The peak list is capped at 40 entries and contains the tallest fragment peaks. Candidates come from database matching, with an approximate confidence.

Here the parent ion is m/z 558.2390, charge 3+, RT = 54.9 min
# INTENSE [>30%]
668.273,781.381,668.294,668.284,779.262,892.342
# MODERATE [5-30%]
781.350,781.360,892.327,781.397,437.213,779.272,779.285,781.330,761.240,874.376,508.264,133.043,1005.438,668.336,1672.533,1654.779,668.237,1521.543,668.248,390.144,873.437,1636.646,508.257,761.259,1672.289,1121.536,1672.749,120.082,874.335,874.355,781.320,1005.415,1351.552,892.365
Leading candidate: ESSSC[Carbamidomethyl]NNLLC[Carbamidomethyl]AFDR
Confidence in the match: 0.90
Chemical formula: C66H105N21O26S2; Monoisotopic mass: 1671.6981 Da; Bonds covered: 5 of 13; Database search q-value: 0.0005
Fragment annotation: 120.082 immonium F, 133.043 immonium C(cam), 437.213 y3, 508.257 y4, 668.284 y5, 761.259 b7-H2O, 779.262 b7, 781.360 y6, 874.335 b8-H2O, 892.342 b8, 1005.438 b9

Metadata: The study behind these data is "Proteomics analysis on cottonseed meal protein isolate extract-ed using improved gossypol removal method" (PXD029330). Sample: Gossypium hirsutum. Conditions of this sample: material: cottonseed meal protein isolate; treatment: gossypol removal (phosphoric acid in ethanol). The peptides come from proteins digested with trypsin. The mass spectrometer was TripleTOF 6600.